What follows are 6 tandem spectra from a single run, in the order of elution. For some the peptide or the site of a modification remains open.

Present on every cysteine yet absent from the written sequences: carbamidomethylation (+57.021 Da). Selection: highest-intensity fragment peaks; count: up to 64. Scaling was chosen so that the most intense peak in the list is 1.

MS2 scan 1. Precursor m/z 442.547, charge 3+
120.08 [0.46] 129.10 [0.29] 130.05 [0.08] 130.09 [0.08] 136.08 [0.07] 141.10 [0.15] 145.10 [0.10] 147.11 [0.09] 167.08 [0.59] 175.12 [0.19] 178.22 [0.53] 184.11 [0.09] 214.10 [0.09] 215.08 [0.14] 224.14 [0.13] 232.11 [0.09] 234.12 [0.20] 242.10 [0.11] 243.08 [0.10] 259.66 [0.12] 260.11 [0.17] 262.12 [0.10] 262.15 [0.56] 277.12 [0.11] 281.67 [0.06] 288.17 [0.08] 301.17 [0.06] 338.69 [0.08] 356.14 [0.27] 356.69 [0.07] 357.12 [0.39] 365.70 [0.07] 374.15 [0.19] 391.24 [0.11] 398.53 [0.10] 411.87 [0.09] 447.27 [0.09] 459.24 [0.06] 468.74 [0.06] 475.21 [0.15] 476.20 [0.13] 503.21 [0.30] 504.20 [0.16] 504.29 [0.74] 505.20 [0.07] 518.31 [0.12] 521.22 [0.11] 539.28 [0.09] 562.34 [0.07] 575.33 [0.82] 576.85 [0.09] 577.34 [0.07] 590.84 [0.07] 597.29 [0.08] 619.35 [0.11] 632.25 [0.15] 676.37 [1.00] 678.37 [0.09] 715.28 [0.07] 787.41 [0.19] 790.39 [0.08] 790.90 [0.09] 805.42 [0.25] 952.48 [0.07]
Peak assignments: y1 (175.12), y2 (262.15), y3 (504.29), y4 (575.33), y4^2+ (288.17), y5 (676.37), y5^2+ (338.69), y6 (805.42), y7 (952.48), b2 (260.11), b3 (374.15), b4 (521.22), y6-H2O (787.41), b2-H2O (242.10), b2-NH3 (243.08), b3-H2O (356.14), b3-NH3 (357.12), b4-H2O (503.21), b5-H2O (632.25), a2 (232.11), NF-CO internal (234.12), NF internal (262.12), FE internal (277.12), imm(F) (120.08)
Putative peptide: QMNFETAK[GG]SR
Probability: 99%

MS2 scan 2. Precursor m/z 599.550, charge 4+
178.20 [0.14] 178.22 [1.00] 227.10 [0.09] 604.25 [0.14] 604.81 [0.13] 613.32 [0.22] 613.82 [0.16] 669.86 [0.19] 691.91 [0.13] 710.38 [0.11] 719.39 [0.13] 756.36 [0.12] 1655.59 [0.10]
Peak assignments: y6 (756.36), y9^2+ (613.32), y10^2+ (669.86), y11^2+ (719.39), b5 (604.25), y9-NH3^2+ (604.81), y11-H2O^2+ (710.38)
Putative peptide: N[Deamidated]GHFFPEQVLNK[GG]IEDHSIR
Probability: 80%
Other possibilities: another sequence or form - 20%

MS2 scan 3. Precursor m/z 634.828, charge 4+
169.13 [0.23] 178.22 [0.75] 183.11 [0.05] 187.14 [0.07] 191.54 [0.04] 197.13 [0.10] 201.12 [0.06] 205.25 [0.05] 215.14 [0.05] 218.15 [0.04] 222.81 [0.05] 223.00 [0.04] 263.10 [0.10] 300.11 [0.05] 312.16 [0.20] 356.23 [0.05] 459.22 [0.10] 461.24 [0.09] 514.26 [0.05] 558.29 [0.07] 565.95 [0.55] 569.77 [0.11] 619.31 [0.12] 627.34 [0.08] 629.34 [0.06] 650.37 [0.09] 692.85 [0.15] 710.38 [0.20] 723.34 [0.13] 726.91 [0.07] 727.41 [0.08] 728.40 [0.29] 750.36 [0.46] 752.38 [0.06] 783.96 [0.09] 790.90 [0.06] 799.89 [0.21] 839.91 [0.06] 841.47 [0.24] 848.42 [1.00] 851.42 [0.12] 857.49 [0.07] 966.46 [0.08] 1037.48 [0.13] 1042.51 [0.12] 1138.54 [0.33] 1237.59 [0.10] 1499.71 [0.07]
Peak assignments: y2 (218.15), y4 (461.24), y6 (723.34), y7 (851.42), y8 (966.46), y9 (1037.48), y10 (1138.54), y10^2+ (569.77), y11 (1237.59), y11^2+ (619.31), y12^2+ (692.85), y13 (1499.71), y13^2+ (750.36), y14^2+ (799.89), y15^2+ (848.42), y15^3+ (565.95), b4 (514.26), b5 (627.34), b6 (728.40), b7 (841.47), y2-NH3 (201.12), y15-NH3^2+ (839.91), b6-H2O (710.38), PV-CO internal (169.13), IT-CO internal (187.14), PV internal (197.13), IT internal (215.14), DF internal (263.10), PVD internal (312.16), K[GG]I internal (356.23), PVDF internal (459.22), PVDFV internal (558.29)
Putative peptide: N[Deamidated]GVK[GG]ITLPVDFVTADKFDENAK
Probability: 90%

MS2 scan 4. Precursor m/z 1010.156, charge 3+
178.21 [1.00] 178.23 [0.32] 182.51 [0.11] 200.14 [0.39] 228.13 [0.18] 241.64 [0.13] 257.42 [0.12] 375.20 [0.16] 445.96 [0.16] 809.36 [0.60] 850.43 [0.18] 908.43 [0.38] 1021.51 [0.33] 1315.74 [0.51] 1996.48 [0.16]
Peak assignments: y6 (809.36), y7 (908.43), y8 (1021.51), b2 (228.13), b3 (375.20), a2 (200.14)
Putative peptide: NLFEDQNTLTSICEK[GG]VIVPNM[Oxidation]EFR isolated at M+1
Probability: 60%
Other possibilities: another sequence or form - 40%

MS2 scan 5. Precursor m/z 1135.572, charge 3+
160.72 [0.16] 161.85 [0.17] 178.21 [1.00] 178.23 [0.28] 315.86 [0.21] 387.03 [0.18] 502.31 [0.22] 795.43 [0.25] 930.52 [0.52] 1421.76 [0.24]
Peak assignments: y7 (795.43), y13 (1421.76), y16^2+ (930.52)
Putative peptide: IMDHVEESLCSAATPK[GG]VTQALNVLTTTFGR isolated at M+1
Probability: 60%
Other possibilities: another sequence or form - 40%

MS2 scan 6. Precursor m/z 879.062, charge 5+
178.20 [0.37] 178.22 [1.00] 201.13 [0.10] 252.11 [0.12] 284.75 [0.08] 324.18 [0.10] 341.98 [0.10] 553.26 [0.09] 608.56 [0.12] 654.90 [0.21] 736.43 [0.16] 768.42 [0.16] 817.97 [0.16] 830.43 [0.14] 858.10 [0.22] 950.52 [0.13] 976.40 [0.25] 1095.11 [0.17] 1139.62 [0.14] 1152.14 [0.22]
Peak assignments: y11^2+ (654.90), y12^2+ (736.43), y13^2+ (817.97), y18^2+ (1095.11)
Putative peptide: GVAAYMK[GG]SEDPLFVLEHSLPIDTQYYLEQQLAKPLLR isolated at M+1
Probability: 60%
Other possibilities: another sequence or form - 40%

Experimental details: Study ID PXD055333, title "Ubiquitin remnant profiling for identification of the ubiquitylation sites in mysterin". The biological material was derived from Homo sapiens. Conditions of this sample: strain: HEK293T; material: cells; genotype: mysterin RING finger mutant (H4014N) overexpression; extract: K-ε-GG ubiquitin remnant peptide enrichment. Protease for the digest: trypsin. Measured on Orbitrap Fusion Lumos (HCD).